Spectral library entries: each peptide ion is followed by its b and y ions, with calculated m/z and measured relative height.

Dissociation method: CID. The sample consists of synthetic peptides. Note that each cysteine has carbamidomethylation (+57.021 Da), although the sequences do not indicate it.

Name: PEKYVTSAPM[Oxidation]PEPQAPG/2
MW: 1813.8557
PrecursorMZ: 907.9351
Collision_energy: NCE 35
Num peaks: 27
355.20 50 b(3)
469.24 140 y(5)
518.26 40 b(4)
617.33 130 b(5)
673.82 20 b(12)²⁺
695.34 220 y(7)
718.38 180 b(6)
786.37 50 b(14)²⁺
794.89 40 y(15)²⁺
805.41 280 b(7)
821.89 390 b(15)²⁺
842.37 50 y(8)
859.41 60 y(16)²⁺
870.42 50 b(16)²⁺
876.45 999 b(8)
939.42 589 y(9)
973.50 30 b(9)
1010.46 260 y(10)
1097.49 120 y(11)
1120.53 270 b(10)
1198.54 140 y(12)
1217.59 10 b(11)
1297.61 30 y(13)
1346.63 220 b(12)
1460.67 30 y(14)
1571.74 40 b(14)
1642.78 60 b(15)

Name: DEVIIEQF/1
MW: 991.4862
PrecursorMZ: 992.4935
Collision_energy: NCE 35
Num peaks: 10
294.14 20 y(2)
344.15 270 b(3)
423.19 90 y(3)
457.23 559 b(4)
536.27 250 y(4)
570.31 709 b(5)
649.36 160 y(5)
699.36 999 b(6)
748.42 90 y(6)
827.41 909 b(7)

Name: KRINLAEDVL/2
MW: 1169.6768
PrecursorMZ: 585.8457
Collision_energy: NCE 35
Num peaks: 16
231.17 30 y(2)
285.20 20 b(2)
348.73 30 b(6)²⁺
398.29 50 b(3)
413.25 120 b(7)²⁺
470.76 699 b(8)²⁺
475.24 20 y(4)
512.33 70 b(4)
520.30 999 b(9)²⁺
521.80 10 y(9)²⁺
546.28 10 y(5)
625.41 80 b(5)
696.45 80 b(6)
825.49 120 b(7)
940.52 120 b(8)
1039.59 20 b(9)

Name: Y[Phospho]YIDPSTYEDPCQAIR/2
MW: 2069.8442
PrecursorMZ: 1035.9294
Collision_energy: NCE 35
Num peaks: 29
359.24 30 y(3)
407.10 140 b(2)
487.30 20 y(4)
520.18 120 b(3)
635.21 140 b(4)
647.33 10 y(5)
670.30 10 y(11)²⁺
718.83 350 y(12)²⁺
732.26 20 b(5)
744.38 749 y(6)
776.34 200 y(13)²⁺
819.30 30 b(6)
832.88 100 y(14)²⁺
859.41 330 y(7)
914.41 20 y(15)²⁺
920.34 160 b(7)
988.45 280 y(8)
1083.41 170 b(8)
1151.52 310 y(9)
1212.45 210 b(9)
1252.56 120 y(10)
1327.48 400 b(10)
1339.59 70 y(11)
1436.65 999 y(12)
1551.67 330 y(13)
1584.56 20 b(12)
1712.62 30 b(13)
1783.66 30 b(14)
1896.74 100 b(15)

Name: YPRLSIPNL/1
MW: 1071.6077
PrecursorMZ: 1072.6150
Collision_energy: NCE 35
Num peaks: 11
343.20 80 y(3)
417.22 120 b(3)
456.28 30 y(4)
530.31 60 b(4)
617.34 150 b(5)
656.40 10 y(6)
730.42 410 b(6)
812.50 899 y(7)
827.48 40 b(7)
909.55 70 y(8)
941.52 999 b(8)

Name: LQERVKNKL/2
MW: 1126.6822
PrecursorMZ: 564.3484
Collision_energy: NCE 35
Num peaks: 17
242.15 50 b(2)
260.20 60 y(2)
371.19 20 b(3)
374.24 40 y(3)
377.73 30 b(6)²⁺
434.75 40 b(7)²⁺
443.78 20 y(7)²⁺
498.80 999 b(8)²⁺
502.33 40 y(4)
507.81 300 y(8)²⁺
527.29 40 b(4)
601.40 20 y(5)
626.36 40 b(5)
754.46 180 b(6)
757.50 30 y(6)
868.50 120 b(7)
886.55 70 y(7)

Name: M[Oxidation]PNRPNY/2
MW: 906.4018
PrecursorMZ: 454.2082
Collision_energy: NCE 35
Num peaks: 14
182.08 327 y(1)
245.10 192 b(2)
258.12 38 b(4)²⁺
296.12 38 y(2)
332.16 96 y(5)²⁺
359.14 77 b(3)
363.67 999 b(6)²⁺
380.69 211 y(6)²⁺
393.18 480 y(3)
515.24 346 b(4)
549.28 307 y(4)
663.32 634 y(5)
726.34 135 b(6)
760.37 461 y(6)

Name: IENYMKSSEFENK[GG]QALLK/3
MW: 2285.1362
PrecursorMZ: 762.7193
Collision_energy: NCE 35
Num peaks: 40
243.13 60 b(2)
260.20 70 y(2)
357.18 70 b(3)
373.28 60 y(3)
390.19 10 b(6)²⁺
407.76 40 y(6)²⁺
444.32 110 y(4)
464.78 100 y(7)²⁺
520.24 110 b(4)
529.30 20 y(8)²⁺
572.38 150 y(5)
602.84 200 y(9)²⁺
615.28 20 b(10)²⁺
651.28 70 b(5)
679.80 20 b(11)²⁺
710.88 40 y(11)²⁺
736.82 40 b(12)²⁺
754.39 50 y(12)²⁺
779.38 30 b(6)
814.51 100 y(6)
818.44 160 y(13)²⁺
857.89 60 b(13)²⁺
866.41 50 b(7)
883.96 170 y(14)²⁺
921.92 60 b(14)²⁺
928.56 160 y(7)
953.44 30 b(8)
957.44 100 b(15)²⁺
965.49 120 y(15)²⁺
1013.98 240 b(16)²⁺
1022.51 999 y(16)²⁺
1057.60 80 y(8)
1070.52 260 b(17)²⁺
1082.48 130 b(9)
1087.03 210 y(17)²⁺
1204.67 30 y(9)
1229.55 60 b(10)
1358.59 50 b(11)
1472.64 30 b(12)
1507.78 20 y(12)

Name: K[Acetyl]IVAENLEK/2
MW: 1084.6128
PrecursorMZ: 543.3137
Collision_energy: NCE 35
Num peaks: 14
276.16 20 y(2)
284.20 480 b(2)
383.27 280 b(3)
389.24 20 y(3)
454.30 40 b(4)
503.28 90 y(4)
583.34 40 b(5)
632.33 140 y(5)
697.39 10 b(6)
703.36 709 y(6)
802.43 999 y(7)
810.47 30 b(7)
915.51 60 y(8)
939.51 50 b(8)

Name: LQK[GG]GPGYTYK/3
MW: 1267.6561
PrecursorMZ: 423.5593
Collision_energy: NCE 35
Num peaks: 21
147.11 10 y(1)
242.15 270 b(2)
271.16 90 b(4)²⁺
287.65 50 y(4)²⁺
310.18 70 y(2)
319.68 140 b(5)²⁺
348.20 50 b(6)²⁺
364.68 430 y(6)²⁺
393.20 240 y(7)²⁺
411.22 150 y(3)
480.25 20 b(8)²⁺
484.29 80 b(3)
514.26 999 y(8)²⁺
541.31 180 b(4)
561.78 10 b(9)²⁺
574.29 130 y(4)
578.29 939 y(9)²⁺
631.31 230 y(5)
695.38 10 b(6)
728.36 120 y(6)
785.38 40 y(7)